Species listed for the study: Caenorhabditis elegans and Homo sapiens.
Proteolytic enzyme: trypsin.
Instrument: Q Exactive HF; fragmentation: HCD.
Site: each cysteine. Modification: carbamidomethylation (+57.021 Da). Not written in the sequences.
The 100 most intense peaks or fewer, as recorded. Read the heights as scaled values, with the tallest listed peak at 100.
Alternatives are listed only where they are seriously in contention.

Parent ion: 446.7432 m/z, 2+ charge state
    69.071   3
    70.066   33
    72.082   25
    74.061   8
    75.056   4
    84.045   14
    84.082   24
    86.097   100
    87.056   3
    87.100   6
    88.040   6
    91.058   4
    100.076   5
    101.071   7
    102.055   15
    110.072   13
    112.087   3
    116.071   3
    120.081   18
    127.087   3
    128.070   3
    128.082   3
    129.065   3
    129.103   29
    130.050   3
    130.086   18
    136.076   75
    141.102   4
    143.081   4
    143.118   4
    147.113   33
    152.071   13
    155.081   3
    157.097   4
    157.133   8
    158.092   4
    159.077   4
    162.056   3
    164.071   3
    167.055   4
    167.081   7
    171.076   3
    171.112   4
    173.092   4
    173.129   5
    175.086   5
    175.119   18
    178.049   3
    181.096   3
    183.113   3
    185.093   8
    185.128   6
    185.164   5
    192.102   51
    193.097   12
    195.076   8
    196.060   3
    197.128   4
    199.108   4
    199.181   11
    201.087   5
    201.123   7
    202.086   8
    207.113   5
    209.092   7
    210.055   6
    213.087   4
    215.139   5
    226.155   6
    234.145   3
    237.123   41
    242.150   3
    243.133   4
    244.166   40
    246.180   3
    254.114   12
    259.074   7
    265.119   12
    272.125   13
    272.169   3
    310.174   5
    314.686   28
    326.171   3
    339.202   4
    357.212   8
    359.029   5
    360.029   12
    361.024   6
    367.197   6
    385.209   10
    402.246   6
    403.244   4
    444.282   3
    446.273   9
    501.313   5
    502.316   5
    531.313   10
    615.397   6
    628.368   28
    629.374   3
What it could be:
1. YTPSSLPK (98%)
PTMs: none
Precursor mass error: +1.9 ppm
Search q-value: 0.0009
From protein: Nose resistant to fluoxetine protein 5 (nrf-5, Q93796)
Protein positions: 354-361
Precursor neutral mass: 891.472 Da
Residues whose order the peaks leave open: Y1-T2, S5-L6
Assignments:
mz,ion
70.066,P immonium
74.061,T immonium
84.082,K-NH3 immonium
86.097,L/I immonium
87.100,L/I immonium isotope
129.103,y(1)-H2O
130.086,y(1)-NH3
136.076,Y immonium
147.113,y(1)
157.097,internal PS-CO
167.081,internal PS-H2O
171.112,internal TP-CO
173.129,internal SL-CO
181.096,internal TP-H2O
183.113,internal SL-H2O
185.093,internal PS
199.108,internal TP
201.123,internal SL
226.155,y(2)-H2O
237.123,a(2)
244.166,y(2)
254.114,internal PSS-H2O
265.119,b(2)
272.125,internal PSS
314.686,y(6)++
385.209,internal PSSL
444.282,y(4)
531.313,y(5)
628.368,y(6)
629.374,y(6) isotope